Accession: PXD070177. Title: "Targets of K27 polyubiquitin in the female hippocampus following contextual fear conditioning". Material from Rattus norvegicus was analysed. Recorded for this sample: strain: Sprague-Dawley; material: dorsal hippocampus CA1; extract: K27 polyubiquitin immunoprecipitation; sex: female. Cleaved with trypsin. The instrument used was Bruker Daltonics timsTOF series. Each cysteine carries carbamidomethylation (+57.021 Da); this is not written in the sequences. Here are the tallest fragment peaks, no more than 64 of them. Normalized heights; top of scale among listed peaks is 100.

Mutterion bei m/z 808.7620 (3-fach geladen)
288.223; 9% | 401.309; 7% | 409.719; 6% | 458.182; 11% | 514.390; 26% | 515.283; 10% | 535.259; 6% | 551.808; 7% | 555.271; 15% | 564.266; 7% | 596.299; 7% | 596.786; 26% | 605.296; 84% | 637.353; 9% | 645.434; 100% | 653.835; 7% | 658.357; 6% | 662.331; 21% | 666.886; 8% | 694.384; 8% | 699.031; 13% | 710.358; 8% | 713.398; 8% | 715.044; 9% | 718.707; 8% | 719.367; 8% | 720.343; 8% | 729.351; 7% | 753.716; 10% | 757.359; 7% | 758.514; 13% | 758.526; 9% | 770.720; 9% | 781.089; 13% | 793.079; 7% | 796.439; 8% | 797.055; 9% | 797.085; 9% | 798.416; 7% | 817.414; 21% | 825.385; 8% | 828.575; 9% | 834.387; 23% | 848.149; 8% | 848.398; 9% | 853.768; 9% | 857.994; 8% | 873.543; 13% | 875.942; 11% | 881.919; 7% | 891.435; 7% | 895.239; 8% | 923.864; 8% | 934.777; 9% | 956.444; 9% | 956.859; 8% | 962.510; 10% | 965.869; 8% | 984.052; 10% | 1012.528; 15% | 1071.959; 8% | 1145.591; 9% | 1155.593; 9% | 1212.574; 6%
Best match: not identified
Measured neutral mass: 2423.264 Da